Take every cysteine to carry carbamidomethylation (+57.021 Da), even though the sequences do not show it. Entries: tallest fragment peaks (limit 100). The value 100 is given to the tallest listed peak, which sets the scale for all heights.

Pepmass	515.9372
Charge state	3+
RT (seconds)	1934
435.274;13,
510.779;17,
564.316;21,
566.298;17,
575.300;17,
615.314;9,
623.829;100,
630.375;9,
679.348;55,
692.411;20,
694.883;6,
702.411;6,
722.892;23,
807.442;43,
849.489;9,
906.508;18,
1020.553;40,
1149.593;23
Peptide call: GLEPENVDKEFLR
Certainty: 99%
Lower-ranked matches: n/a
Modified residues: none
Elemental formula: C68H108N18O23
Calculated monoisotopic mass: 1544.7835 Da
Error: +4.1 ppm
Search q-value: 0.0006
Precursor neutral mass: 1544.790 Da
Order not shown by the fragments: G1-E3, F11-R13
What each peak is:
ion	m/z
y3	435.274
y8²⁺	510.779
y4	564.316
y9-H2O²⁺	566.298
y9²⁺	575.300
y10-NH3²⁺	615.314
y10²⁺	623.829
y11-H2O²⁺	679.348
y5	692.411
y6	807.442
y7	906.508
y8	1020.553
y9	1149.593

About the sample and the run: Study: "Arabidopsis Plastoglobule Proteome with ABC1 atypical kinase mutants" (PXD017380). The sample comes from Arabidopsis thaliana. The sample: strain: Col-0; time: 2.5 weeks growth; medium: soil, 16 hour photoperiod. Enzyme used for proteolysis: trypsin. Acquired on Q Exactive.